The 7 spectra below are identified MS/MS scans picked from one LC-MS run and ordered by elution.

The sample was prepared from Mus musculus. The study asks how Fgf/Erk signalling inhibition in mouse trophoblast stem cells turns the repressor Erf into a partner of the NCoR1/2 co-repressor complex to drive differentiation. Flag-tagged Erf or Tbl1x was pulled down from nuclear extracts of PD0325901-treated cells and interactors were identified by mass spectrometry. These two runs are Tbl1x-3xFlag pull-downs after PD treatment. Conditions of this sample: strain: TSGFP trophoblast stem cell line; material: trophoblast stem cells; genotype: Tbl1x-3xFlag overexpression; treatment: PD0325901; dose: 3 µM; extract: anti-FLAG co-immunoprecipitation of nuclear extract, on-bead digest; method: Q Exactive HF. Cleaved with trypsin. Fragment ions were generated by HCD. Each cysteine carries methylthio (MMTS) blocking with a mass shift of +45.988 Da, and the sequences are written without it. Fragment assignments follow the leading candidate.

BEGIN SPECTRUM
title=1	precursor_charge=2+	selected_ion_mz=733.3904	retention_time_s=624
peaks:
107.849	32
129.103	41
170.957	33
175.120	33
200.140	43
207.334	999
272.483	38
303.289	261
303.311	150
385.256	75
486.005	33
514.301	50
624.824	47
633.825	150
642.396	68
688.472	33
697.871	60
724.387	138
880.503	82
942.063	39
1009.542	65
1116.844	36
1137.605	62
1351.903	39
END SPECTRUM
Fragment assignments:
| m/z | ion |
|---|---|
| 175.120 | y1+ +R |
| 385.256 | y3+ +PI |
| 514.301 | y4+ +E |
| 642.396 | y5+ +K |
| 880.503 | y7+ +TH |
| 1009.542 | y8+ +E |
| 1137.605 | y9+ +Q |
| 633.825 | y10++ +E |
| 697.871 | y11++ +K |
| 200.140 | b2+ +AK |
| 624.824 | y10-H2O++ |
| 724.387 | prec-H2O++ |
Candidates: {"AKEQETHKEPIR": "99%"}
Chemical formula: C62H104N20O21
Precursor mass error: -1.5 ppm
Neutral mass: 1464.766 Da

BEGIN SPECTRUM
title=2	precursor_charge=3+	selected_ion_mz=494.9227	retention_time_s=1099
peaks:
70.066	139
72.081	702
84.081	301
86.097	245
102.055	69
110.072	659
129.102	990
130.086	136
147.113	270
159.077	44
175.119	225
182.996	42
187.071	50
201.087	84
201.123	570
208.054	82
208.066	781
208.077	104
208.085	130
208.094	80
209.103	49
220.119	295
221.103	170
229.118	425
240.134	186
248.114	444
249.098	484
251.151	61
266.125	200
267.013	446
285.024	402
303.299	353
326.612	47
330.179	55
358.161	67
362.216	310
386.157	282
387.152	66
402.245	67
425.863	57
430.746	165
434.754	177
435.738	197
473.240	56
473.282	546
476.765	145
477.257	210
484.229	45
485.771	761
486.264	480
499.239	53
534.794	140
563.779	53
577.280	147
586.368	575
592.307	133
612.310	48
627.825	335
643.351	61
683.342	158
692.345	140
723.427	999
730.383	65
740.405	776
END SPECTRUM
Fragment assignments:
| m/z | ion |
|---|---|
| 147.113 | y1+ +K |
| 643.351 | y6+ |
| 740.405 | y7+ +P |
| 434.754 | y8++ +K |
| 534.794 | y10++ +AE |
| 592.307 | y11++ +D |
| 627.825 | y12++ +A |
| 692.345 | y13++ +E |
| 229.118 | b2+ +VE |
| 129.102 | y1-H2O+ |
| 130.086 | y1-NH3+ |
| 683.342 | y13-H2O++ |
| 201.123 | a2+ |
| 387.152 | internal EADA |
| 70.066 | imm(P) |
| 72.081 | imm(V) |
| 84.081 | imm(K-NH3) |
| 102.055 | imm(E) |
Candidates: {"VEADAEKPGPADRK": "99%"}
Chemical formula: C62H103N19O23
Precursor mass error: -0.8 ppm
Neutral mass: 1481.746 Da

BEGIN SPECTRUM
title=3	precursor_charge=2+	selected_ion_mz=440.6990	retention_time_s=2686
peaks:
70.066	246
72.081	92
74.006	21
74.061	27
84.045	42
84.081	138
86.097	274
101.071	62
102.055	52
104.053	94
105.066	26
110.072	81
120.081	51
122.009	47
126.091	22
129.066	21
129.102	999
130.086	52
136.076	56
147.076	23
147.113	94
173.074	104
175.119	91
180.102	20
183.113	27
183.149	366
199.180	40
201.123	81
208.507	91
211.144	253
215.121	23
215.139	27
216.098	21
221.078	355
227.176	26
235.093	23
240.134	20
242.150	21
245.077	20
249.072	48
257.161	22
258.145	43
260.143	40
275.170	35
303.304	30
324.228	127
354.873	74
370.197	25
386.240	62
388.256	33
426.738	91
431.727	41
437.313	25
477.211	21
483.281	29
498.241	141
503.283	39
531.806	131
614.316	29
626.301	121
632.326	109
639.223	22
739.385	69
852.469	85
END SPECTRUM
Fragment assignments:
| m/z | ion |
|---|---|
| 147.113 | y1+ +K |
| 275.170 | y2+ +Q |
| 388.256 | y3+ +I |
| 503.283 | y4+ +D |
| 632.326 | y5+ +E |
| 249.072 | b2+ +CV |
| 129.102 | y1-H2O+ |
| 130.086 | y1-NH3+ |
| 257.161 | y2-H2O+ |
| 258.145 | y2-NH3+ |
| 614.316 | y5-H2O+ |
| 122.009 | a1+ |
| 221.078 | a2+ |
| 72.081 | imm(V) |
| 84.045 | imm(E-H2O) |
| 84.081 | imm(K-NH3) |
| 86.097 | imm(L/I) |
| 101.071 | imm(Q) |
| 102.055 | imm(E) |
Candidates: {"CVEDIQK": "99%"}
Chemical formula: C35H61N9O13S2
Precursor mass error: +0.5 ppm
Neutral mass: 879.383 Da
Further peaks fit a co-eluting peptide: MKPILLQGHER/3 at m/z 441.25, with y1+ 175.119, b2+ 260.143, y4+ 498.241, y5+ 626.301, y6+ 739.385, y7+ 852.469

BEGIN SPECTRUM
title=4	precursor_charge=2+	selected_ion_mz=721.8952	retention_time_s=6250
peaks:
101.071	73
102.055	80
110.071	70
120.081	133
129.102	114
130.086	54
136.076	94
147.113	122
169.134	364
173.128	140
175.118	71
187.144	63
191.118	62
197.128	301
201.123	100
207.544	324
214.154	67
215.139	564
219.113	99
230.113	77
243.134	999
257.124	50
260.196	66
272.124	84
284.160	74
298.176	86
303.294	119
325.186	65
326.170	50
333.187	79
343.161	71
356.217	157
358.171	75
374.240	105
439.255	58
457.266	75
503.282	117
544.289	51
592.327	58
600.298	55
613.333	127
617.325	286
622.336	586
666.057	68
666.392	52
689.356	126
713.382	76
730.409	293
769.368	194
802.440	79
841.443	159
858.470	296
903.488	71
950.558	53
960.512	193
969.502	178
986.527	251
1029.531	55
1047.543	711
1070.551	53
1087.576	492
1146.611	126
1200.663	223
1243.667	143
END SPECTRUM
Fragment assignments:
| m/z | ion |
|---|---|
| 147.113 | y1+ +K |
| 260.196 | y2+ +L |
| 374.240 | y3+ +N |
| 503.282 | y4+ +E |
| 617.325 | y5+ +N |
| 730.409 | y6+ +L |
| 858.470 | y7+ +Q |
| 986.527 | y8+ +Q |
| 1087.576 | y9+ +T |
| 544.289 | y9++ |
| 1200.663 | y10+ +L |
| 243.134 | b2+ +LE |
| 356.217 | b3+ +L |
| 457.266 | b4+ +T |
| 713.382 | b6+ +QQ |
| 129.102 | y1-H2O+ |
| 130.086 | y1-NH3+ |
| 600.298 | y5-NH3+ |
| 841.443 | y7-NH3+ |
| 969.502 | y8-NH3+ |
| 1070.551 | y9-NH3+ |
| 439.255 | b4-H2O+ |
| 215.139 | a2+ |
| 230.113 | internal TQ |
| 257.124 | internal QQ |
| 358.171 | internal TQQ |
| 101.071 | imm(Q) |
| 102.055 | imm(E) |
Candidates: {"LELTQQLNENLK": "99%"}
Chemical formula: C62H107N17O22
Precursor mass error: -1.3 ppm
Neutral mass: 1441.776 Da

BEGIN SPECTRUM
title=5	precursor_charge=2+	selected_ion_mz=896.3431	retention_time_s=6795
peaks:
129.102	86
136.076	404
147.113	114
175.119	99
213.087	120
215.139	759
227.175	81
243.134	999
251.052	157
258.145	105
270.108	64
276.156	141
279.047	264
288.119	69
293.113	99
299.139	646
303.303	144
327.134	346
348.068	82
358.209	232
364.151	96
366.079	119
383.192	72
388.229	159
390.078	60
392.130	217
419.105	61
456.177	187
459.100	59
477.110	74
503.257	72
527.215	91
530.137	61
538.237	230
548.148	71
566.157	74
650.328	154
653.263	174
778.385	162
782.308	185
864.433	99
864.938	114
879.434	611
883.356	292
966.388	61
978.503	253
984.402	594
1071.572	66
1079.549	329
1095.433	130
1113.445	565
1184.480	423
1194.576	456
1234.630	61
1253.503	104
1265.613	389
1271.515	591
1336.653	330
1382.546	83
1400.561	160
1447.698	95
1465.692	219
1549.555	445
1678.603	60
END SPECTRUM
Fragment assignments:
| m/z | ion |
|---|---|
| 147.113 | y1+ +K |
| 276.156 | y2+ +E |
| 538.237 | y4+ +CI |
| 653.263 | y5+ +D |
| 782.308 | y6+ +E |
| 883.356 | y7+ +T |
| 984.402 | y8+ +T |
| 1113.445 | y9+ +E |
| 1184.480 | y10+ +A |
| 1271.515 | y11+ +S |
| 1400.561 | y12+ +E |
| 1549.555 | y13+ +C |
| 1678.603 | y14+ +E |
| 243.134 | b2+ +IE |
| 392.130 | b3+ +C |
| 129.102 | y1-H2O+ |
| 258.145 | y2-H2O+ |
| 966.388 | y8-H2O+ |
| 1095.433 | y9-H2O+ |
| 1253.503 | y11-H2O+ |
| 1382.546 | y12-H2O+ |
| 215.139 | a2+ |
| 251.052 | internal EC-CO |
| 270.108 | internal ESA-H2O |
| 279.047 | internal EC |
| 288.119 | internal ESA |
| 348.068 | internal CES-H2O |
| 366.079 | internal CES |
Candidates: {"IECESAETTEDCIEK": "99%"}
Chemical formula: C69H114N16O31S4
Precursor mass error: -0.1 ppm
Neutral mass: 1790.672 Da

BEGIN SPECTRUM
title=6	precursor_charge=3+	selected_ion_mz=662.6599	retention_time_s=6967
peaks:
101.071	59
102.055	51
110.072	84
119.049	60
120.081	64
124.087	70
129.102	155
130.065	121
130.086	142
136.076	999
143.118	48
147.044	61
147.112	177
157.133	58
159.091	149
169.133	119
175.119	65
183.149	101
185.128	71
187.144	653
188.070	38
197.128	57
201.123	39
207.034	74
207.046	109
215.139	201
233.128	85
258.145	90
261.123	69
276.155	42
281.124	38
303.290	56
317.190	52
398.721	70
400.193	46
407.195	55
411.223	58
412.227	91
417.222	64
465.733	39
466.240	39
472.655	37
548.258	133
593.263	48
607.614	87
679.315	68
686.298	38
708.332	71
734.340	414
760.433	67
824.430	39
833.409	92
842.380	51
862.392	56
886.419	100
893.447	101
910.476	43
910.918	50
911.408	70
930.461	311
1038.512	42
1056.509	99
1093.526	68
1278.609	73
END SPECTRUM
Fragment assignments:
| m/z | ion |
|---|---|
| 175.119 | y1+ +R |
| 417.222 | y3+ +NQ |
| 548.258 | y4+ +M |
| 734.340 | y5+ +W |
| 833.409 | y6+ +V |
| 930.461 | y7+ +P |
| 465.733 | y7++ |
| 1093.526 | y8+ +Y |
| 1278.609 | y10+ +GQ |
| 708.332 | y11++ +H |
| 886.419 | y14++ +LDQ |
| 215.139 | b2+ +TL |
| 893.447 | b8+ |
| 1056.509 | b9+ +Y |
| 400.193 | y3-NH3+ |
| 197.128 | b2-H2O+ |
| 187.144 | a2+ |
| 233.128 | internal YP-CO |
| 261.123 | internal YP |
| 101.071 | imm(Q) |
| 110.072 | imm(H) |
| 136.076 | imm(Y) |
| 159.091 | imm(W) |
| 466.240 | y7++ isotope |
Candidates: {"TLLDQHGQYPVWMNQR": "99%"}
Chemical formula: C88H132N26O25S
Precursor mass error: +0.1 ppm
Neutral mass: 1984.958 Da

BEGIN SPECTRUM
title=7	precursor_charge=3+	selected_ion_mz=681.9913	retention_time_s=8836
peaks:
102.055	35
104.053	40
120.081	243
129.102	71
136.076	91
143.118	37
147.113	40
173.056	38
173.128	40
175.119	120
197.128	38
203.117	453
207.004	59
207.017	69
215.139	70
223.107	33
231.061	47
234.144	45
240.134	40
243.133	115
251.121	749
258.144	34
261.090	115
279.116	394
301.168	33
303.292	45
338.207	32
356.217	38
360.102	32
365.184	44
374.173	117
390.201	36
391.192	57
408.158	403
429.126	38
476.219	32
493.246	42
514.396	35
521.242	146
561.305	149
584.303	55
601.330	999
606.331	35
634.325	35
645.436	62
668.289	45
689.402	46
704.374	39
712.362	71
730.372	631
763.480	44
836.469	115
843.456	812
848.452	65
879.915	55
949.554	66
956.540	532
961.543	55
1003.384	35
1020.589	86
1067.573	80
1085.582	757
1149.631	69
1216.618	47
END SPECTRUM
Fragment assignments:
| m/z | ion |
|---|---|
| 147.113 | y1+ +K |
| 234.144 | y2+ +S |
| 365.184 | y3+ +M |
| 561.305 | y5+ +PV |
| 689.402 | y6+ +K |
| 836.469 | y7+ +F |
| 949.554 | y8+ +I |
| 1020.589 | y9+ +A |
| 1149.631 | y10+ +E |
| 879.915 | y15++ |
| 173.056 | b2+ +DG |
| 129.102 | y1-H2O+ |
| 258.144 | a3+ |
| 102.055 | imm(E) |
| 104.053 | imm(M) |
| 120.081 | imm(F) |
| 136.076 | imm(Y) |
Candidates: {"DGIDDESYEAIFKPVMSK": "90%"}
Chemical formula: C90H138N20O32S
Precursor mass error: +0.7 ppm
Neutral mass: 2042.952 Da
Further peaks fit a co-eluting peptide: FMELLEPLSER/2 at m/z 682.35, with y1+ 175.119, b2+ 279.116, y3+ 391.192, b3+ 408.158, b4+ 521.242, y5+ 601.330, b5+ 634.325, y6+ 730.372, y7+ 843.456, y8+ 956.540, y9+ 1085.582, y10+ 1216.618